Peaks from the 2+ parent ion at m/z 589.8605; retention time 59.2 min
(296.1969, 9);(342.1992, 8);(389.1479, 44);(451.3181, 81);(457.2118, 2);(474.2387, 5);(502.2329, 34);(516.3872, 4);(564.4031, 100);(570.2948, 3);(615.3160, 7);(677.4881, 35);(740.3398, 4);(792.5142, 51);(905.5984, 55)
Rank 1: [Acetyl]-MLQSLLK[TMTpro] (probable)
Modified residues: acetylation on the N-terminus and a TMTpro tag on K7; Chemical formula: C47[13C]7H96N10[15N]2O14S; Mass error: -0.1 ppm; Bonds covered: 3 of 6; Order not fixed by the main ion series: M1-S4
Peaks accounted for: 451.3181 (y1) | 474.2387 (a4) | 502.2329 (b4) | 564.4031 (y2) | 615.3160 (b5) | 677.4881 (y3)

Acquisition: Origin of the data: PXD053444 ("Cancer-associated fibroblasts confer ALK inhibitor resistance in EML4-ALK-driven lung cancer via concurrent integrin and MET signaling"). Taxonomy: Homo sapiens. Conditions of this sample: run type: fraction series; extract: whole proteome (no phospho-enrichment); tmt channels: vehicle (DMSO) or ALK inhibitor (AL1), monoculture or coculture with fibroblasts, 4 replicates each; fraction: 16. Digested with trypsin. Spectra from Q Exactive.